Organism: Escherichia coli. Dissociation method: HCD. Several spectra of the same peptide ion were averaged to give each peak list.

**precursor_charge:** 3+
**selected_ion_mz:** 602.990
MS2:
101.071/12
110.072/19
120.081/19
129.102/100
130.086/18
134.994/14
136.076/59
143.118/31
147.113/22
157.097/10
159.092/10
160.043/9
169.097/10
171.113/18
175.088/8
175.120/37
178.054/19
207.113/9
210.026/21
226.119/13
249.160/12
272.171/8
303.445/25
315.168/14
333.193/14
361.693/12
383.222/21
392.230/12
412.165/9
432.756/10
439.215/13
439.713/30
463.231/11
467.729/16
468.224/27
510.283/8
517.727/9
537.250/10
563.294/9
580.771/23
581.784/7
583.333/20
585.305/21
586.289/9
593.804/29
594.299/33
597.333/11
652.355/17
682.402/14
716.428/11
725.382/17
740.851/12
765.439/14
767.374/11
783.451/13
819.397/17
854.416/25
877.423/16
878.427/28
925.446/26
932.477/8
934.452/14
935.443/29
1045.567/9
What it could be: {"QRGGAIVTVASDAAHTPR": "near certain"}
Modifications: none
Chemical formula: C75H127N27O25
Bonds covered: 9 of 17
Source protein: 2,3-dihydro-2,3-dihydroxybenzoate dehydrogenase (entA, P15047)
Protein positions: 121-138
Annotated peaks: 175.120 is y1, 925.446 is y9, 854.416 is y8, 383.222 is b8-H2O++, 583.333 is b6, 110.072 is imm H, 652.355 is y6, 333.193 is b7-NH3++, 765.439 is b8-H2O, 682.402 is b7, 783.451 is b8, 392.230 is b8++, 101.071 is a1, 463.231 is y9++, 432.756 is b9-H2O++, 563.294 is y11++, 510.283 is y4, 272.171 is y2